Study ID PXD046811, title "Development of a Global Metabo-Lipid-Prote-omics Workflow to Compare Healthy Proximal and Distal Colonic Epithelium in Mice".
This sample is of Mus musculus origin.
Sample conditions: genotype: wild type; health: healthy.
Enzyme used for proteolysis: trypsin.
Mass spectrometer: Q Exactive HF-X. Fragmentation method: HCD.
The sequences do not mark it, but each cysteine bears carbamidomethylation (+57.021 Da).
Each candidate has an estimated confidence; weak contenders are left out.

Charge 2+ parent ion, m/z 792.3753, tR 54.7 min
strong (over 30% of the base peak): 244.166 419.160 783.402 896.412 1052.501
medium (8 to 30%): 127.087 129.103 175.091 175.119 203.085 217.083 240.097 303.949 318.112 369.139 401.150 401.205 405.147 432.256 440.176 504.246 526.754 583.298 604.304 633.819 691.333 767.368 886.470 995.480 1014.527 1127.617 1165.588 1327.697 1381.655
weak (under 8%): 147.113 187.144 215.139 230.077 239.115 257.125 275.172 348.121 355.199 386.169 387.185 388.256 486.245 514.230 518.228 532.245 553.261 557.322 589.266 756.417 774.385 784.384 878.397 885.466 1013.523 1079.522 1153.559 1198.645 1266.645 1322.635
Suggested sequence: AMDTLGVEYGDKER (firm)
Formula: C66H106N18O25S
Share of listed intensity explained: 59%
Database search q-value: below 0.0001
Protein match: Guanine nucleotide-binding protein G(o) subunit alpha (Gnao1, P18872)
Location: 87-100
Organism: Mus musculus
Observed mass: 1582.736 Da
Fragment ions: {"175.119": "y1", "432.256": "y3", "604.304": "y5", "767.368": "y6", "896.412": "y7", "995.480": "y8", "1052.501": "y9", "526.754": "y9^2", "1165.588": "y10", "583.298": "y10^2", "1266.645": "y11", "633.819": "y11^2", "1381.655": "y12", "691.333": "y12^2", "203.085": "b2", "318.112": "b3", "419.160": "b4", "532.245": "b5", "589.266": "b6", "878.397": "y7-H2O", "401.150": "b4-H2O", "514.230": "b5-H2O", "175.091": "a2", "504.246": "a5", "187.144": "int. TL-CO", "215.139": "int. TL", "217.083": "int. DT", "348.121": "int. MDT", "387.185": "int. DTLG"}